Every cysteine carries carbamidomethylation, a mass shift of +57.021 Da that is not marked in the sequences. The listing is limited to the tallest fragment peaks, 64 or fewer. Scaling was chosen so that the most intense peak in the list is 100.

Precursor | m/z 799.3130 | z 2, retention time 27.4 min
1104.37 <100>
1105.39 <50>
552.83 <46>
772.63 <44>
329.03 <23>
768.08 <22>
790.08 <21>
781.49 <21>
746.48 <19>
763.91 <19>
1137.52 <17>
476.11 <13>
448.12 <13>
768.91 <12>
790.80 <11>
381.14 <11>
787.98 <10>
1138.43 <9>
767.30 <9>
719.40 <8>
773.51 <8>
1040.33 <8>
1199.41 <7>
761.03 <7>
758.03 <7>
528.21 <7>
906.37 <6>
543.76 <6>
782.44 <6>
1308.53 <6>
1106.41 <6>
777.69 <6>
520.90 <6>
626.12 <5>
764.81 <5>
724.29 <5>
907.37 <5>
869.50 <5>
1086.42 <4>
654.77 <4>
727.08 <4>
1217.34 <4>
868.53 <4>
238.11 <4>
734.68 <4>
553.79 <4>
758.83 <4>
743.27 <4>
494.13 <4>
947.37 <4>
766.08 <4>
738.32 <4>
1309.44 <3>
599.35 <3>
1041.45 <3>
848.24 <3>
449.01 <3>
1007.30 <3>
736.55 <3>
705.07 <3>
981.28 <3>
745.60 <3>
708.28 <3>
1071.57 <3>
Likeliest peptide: ECGFPTCM(ox)AFSM(ox)K, confident, 99%
Modifications: oxidation on M8 and oxidation on M12; Molecular formula: C66H100N16O22S4; Theoretical neutral mass: 1596.6081 Da; Precursor mass error: +2.1 ppm; Explained intensity: 51%; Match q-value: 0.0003; Neutral mass: 1596.611 Da; Residues the ladder does not order: E1-C2, G3-F4, S11-K13
What each peak is:
mz,ion
329.03,b3-18
381.14,y3
476.11,b4-18
494.13,b4
528.21,y4
552.83,y9(2+)
599.35,y5
654.77,y11(2+)
746.48,y6
790.08,precursor-18(2+)
906.37,y7
907.37,y7+i
981.28,b8-18
1007.30,y8
1086.42,y9-18
1104.37,y9
1105.39,y9+i
1199.41,b10-18
1217.34,b10
1308.53,y11
1309.44,y11+i

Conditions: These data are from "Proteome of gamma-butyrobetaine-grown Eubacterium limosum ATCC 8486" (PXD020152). Sample organism: Eubacterium limosum. Experimental condition: strain: ATCC 8486; genome: CP019962.1; material: cells; treatment: gamma-butyrobetaine as growth substrate; dose: 50 mM; medium: defined anaerobic low salt medium. Protease used: trypsin. Instrument used: Orbitrap Fusion. Fragments were measured at unit resolution, so match them within 0.5 m/z.